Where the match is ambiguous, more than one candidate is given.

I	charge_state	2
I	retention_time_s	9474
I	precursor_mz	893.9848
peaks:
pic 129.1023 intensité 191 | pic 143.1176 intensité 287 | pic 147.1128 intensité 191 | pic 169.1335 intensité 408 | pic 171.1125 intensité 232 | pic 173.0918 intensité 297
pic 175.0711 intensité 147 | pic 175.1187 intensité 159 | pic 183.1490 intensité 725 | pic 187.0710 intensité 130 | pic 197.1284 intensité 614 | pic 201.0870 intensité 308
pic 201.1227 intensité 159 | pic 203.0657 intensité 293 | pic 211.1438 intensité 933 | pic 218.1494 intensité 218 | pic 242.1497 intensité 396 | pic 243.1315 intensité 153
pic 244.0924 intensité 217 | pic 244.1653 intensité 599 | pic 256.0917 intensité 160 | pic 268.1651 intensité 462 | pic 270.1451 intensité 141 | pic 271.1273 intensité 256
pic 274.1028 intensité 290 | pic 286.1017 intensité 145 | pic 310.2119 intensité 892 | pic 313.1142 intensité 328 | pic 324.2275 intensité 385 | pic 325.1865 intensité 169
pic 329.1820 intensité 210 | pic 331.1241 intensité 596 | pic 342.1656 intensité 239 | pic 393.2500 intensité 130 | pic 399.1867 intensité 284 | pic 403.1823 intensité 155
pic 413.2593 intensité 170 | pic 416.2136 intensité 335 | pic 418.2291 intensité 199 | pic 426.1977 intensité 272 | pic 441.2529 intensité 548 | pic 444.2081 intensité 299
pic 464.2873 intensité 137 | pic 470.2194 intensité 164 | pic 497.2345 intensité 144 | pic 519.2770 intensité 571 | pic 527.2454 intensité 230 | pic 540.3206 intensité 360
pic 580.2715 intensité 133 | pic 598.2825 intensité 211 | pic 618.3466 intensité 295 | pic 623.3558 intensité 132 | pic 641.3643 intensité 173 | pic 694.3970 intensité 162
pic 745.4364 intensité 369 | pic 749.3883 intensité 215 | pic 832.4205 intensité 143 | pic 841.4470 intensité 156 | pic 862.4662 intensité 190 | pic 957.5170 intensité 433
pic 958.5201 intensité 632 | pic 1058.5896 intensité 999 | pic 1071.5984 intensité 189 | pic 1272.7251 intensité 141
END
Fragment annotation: {"y1-H2O+": 129.1023, "y1+": 147.1128, "a2+": 175.0711, "y2-NH3+": 201.1227, "b2+": 203.0657, "y2+": 218.1494, "internal AGL": 242.1497, "internal DAG": 244.0924, "b3-H2O+": 256.0917, "b3+": 274.1028, "internal LPV": 310.2119, "b4-H2O+": 313.1142, "y3-H2O+": 329.1820, "b4+": 331.1241, "a5+": 416.2136, "y4+": 418.2291, "b5-H2O+": 426.1977, "internal PVLM": 441.2529, "b5+": 444.2081, "b6-H2O+": 497.2345, "y5+": 519.2770, "internal PVLMV": 540.3206, "b7-H2O+": 598.2825, "y6+": 618.3466, "internal PVLMVT": 641.3643, "y7+": 749.3883, "y8+": 862.4662, "y10+": 1058.5896, "y12+": 1272.7251}
Candidate peptides:
1. SDAGLATLPVLMVTAEAK	high, 99%
Precursor mass error: +0.2 ppm | Explained intensity: 47% | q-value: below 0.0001 | From protein: Chemotaxis protein CheY (cheY, B4EYP7) | Order not shown by the fragments: S1-D2, T7-L8, P9-V10, A15-E16

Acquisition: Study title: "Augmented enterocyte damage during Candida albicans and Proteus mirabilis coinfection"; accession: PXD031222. The study covers Candida albicans and Proteus mirabilis HI4320. Conditions of this sample: strain: HI4320; medium: KBM cell culture medium; treatment: none (unconditioned medium); time: 5 h. Proteolytic enzyme: trypsin. The measurements were made on Q Exactive HF.